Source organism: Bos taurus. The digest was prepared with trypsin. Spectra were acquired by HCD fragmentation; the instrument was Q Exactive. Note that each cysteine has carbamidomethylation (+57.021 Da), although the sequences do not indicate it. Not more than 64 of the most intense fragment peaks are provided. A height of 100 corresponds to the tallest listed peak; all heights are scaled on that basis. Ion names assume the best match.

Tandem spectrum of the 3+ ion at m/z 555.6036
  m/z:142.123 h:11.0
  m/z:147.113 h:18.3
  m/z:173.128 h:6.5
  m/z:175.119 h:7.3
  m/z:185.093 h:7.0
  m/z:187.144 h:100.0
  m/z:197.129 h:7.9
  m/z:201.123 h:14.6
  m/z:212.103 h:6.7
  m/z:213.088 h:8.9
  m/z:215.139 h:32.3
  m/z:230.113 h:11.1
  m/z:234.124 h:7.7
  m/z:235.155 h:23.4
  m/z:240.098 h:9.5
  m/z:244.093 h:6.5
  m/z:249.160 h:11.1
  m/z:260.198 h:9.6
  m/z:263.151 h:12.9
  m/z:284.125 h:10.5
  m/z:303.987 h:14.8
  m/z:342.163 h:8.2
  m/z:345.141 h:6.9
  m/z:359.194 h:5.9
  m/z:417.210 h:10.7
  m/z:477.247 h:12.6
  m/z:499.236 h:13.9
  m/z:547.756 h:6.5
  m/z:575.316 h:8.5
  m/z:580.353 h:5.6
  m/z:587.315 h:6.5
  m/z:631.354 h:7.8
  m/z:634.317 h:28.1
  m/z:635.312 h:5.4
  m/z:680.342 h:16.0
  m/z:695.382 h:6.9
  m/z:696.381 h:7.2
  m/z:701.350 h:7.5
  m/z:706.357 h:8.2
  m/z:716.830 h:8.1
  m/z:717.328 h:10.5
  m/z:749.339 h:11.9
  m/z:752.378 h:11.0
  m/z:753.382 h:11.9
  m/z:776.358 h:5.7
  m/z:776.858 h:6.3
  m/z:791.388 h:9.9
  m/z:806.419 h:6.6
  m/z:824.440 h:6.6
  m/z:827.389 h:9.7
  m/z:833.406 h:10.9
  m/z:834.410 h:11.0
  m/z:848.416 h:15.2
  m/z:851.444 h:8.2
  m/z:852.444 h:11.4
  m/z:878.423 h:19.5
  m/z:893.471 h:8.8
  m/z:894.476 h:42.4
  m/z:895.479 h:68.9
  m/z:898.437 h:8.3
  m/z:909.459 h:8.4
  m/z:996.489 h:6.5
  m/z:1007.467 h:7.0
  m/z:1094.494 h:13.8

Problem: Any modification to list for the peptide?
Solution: No, there is none to report.

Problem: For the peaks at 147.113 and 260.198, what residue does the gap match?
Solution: That is a gap of 113.085, so it matches leucine or isoleucine (L/I) (residue mass 113.084).

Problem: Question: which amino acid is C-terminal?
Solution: Lysine, symbol K.

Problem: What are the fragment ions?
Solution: 187.144 (a2) | 215.139 (b2) | 878.423 (y7) | 147.113 (y1) | 1094.494 (y9) | 717.328 (y12-17^2+) | 791.388 (y6) | 260.198 (y2) | 716.830 (y12-18^2+) | 197.129 (b2-18) | 631.354 (y5) | 1007.467 (y8) | 345.141 (internal TQD) | 547.756 (y9^2+) | 776.858 (y13^2+ M+1) | 776.358 (y13^2+)

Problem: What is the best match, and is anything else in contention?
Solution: {"ITQDLSESCFSHLK": "99%"}

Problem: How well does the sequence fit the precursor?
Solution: Referenced to the computed m/z of 555.6031, the error is +0.8 ppm.

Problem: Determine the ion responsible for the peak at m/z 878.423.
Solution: That peak, m/z 878.423, is y7: the last 7 residues (SCFSHLK), charge 1+.